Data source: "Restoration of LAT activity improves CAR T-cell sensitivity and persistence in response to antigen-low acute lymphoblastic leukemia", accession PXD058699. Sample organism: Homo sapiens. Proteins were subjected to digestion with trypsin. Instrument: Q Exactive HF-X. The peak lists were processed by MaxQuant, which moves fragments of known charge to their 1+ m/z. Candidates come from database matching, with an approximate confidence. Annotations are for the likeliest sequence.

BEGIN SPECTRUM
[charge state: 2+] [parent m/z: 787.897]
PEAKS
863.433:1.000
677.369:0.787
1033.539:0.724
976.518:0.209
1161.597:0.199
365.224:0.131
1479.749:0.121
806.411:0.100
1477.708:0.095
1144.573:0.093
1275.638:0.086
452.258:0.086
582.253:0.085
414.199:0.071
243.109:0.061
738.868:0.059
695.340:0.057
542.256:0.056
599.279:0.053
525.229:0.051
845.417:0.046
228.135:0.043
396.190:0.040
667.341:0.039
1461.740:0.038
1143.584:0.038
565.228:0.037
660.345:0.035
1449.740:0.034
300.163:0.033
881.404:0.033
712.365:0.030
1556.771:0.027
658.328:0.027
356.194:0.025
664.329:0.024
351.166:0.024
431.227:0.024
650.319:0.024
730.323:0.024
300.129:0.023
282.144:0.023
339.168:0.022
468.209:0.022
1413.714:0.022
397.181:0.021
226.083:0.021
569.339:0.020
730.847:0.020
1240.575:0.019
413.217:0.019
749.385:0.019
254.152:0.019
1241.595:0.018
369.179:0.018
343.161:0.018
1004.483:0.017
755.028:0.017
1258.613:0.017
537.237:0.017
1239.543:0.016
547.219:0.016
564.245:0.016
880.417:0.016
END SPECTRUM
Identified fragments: 365.224 = y(3) +PSR[Label:13C(6)] | 452.258 = y(4) +S | 677.369 = y(6) +PQ | 806.411 = y(7) +E | 863.433 = y(8) +G | 976.518 = y(9) +I | 1033.539 = y(10) +G | 1161.597 = y(11) +Q | 1275.638 = y(12) +N | 414.199 = b(4) | 542.256 = b(5) +Q | 599.279 = b(6) +G | 712.365 = b(7) +I | 660.345 = y(6)-17 | 845.417 = y(8)-18 | 1143.584 = y(11)-18 | 1144.573 = y(11)-17 | 1258.613 = y(12)-17 | 282.144 = b(3)-18 | 396.190 = b(4)-18 | 525.229 = b(5)-17 | 582.253 = b(6)-17 | 695.340 = b(7)-17 | 880.417 = b(9)-18 | 881.404 = b(9)-17 | 228.135 = int(LN) | 243.109 = int(NQ) | 300.129 = int(NQG) | 343.161 = int(DLN) | 356.194 = int(LNQ) | 413.217 = int(LNQG)
First choice: ADLNQGIGEPQSPSR[Label:13C(6)], almost certain, 99%
Molecular formula: C58[13C]6H105N21O25; Bonds covered: 9 of 14; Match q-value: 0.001; Protein's organism: Homo sapiens; Stretches of unproven order: A1-L3, P10-Q11, P13-R15